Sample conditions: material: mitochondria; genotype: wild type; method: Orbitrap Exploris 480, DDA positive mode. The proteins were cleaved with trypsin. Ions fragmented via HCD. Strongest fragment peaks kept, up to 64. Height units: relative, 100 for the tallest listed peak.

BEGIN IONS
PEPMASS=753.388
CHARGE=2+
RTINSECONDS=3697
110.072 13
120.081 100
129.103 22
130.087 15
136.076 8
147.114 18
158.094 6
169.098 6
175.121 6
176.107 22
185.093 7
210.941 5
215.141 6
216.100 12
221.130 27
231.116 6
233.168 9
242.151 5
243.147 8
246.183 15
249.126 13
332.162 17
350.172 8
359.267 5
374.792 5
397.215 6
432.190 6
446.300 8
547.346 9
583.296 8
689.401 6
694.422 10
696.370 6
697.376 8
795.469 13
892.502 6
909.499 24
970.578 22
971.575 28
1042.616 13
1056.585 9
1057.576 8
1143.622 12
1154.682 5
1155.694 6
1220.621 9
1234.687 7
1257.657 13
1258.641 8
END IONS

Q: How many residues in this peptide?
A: Residues: 13.

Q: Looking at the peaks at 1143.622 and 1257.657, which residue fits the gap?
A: With a residue mass of 114.043, asparagine (N) matches the gap of 114.035.

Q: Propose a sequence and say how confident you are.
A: FTNSFNTFTSIVK (confidence 99%)

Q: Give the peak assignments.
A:
F immonium 120.081
y1-H2O 129.103
y1-NH3 130.087
y1 147.114
TN internal 216.100
a2 221.130
b2-H2O 231.116
y2 246.183
b2 249.126
TFT-H2O internal 332.162
TFT internal 350.172
y3 359.267
b4-H2O 432.190
y4 446.300
y5 547.346
y6 694.422
y7 795.469
y8 909.499
y9 1056.585
y10 1143.622
y11 1257.657

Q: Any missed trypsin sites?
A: None present.

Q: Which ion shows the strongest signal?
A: At m/z 120.081: F immonium, corresponding to the immonium ion of phenylalanine.